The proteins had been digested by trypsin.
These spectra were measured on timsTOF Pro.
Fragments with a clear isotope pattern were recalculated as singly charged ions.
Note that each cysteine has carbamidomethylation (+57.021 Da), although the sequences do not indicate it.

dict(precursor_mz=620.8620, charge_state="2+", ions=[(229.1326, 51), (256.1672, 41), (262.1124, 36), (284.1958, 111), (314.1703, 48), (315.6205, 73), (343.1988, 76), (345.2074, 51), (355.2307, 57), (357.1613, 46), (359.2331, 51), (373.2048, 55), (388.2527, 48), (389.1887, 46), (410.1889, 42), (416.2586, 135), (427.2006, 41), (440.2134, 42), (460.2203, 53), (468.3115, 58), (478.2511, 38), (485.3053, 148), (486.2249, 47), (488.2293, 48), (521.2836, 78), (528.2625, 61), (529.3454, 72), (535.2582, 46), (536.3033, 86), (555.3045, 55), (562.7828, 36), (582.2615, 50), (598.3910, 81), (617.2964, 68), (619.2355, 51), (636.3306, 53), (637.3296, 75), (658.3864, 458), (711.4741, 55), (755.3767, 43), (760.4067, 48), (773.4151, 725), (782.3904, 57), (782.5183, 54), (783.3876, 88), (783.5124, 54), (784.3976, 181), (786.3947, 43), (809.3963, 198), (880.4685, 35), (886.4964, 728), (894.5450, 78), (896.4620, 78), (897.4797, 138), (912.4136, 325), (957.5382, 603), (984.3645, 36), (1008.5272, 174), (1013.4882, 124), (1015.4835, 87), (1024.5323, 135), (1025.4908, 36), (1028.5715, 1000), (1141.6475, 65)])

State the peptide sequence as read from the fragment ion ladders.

Precursor m/z 620.8620 at 2+ works out to 1239.709 Da neutral mass.

y-ion series, C-terminus onward, starting at 19.018 (water plus a proton):
y 359.2331: +340.2153 = unidentified residues
y 416.2586: +57.0255 = G
y 529.3454: +113.0868 = L/I
y 658.3864: +129.0410 = E
y 773.4151: +115.0287 = D
y 886.4964: +113.0813 = L/I
y 957.5382: +71.0418 = A
y 1028.5715: +71.0333 = A
y 1141.6475: +113.0760 = L/I
From the last y ion to the whole peptide (MH+): 99.07 = V

The b series goes from the N-terminus, and its starting value is a proton (1.007):
b 284.1958: +283.1885 = unidentified residues
b 355.2307: +71.0349 = A
b 468.3115: +113.0808 = L/I

Combined: VLAALDELG[340.2153 Da]. These steps give only the mass of each gap. I and L are not distinguished.

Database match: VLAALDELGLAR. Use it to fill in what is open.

340.2153 Da is LAR, whose residues add up to 340.222.
The peptide's calculated mass is 1239.719 Da.

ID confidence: confident
Explained peaks:
y(2)-NH3: 229.1326
b(3): 284.1958
b(4): 355.2307
y(3): 359.2331
y(4): 416.2586
b(5): 468.3115
y(5): 529.3454
y(6): 658.3864
y(7): 773.4151
y(8): 886.4964
y(9): 957.5382
y(10): 1028.5715
y(11): 1141.6475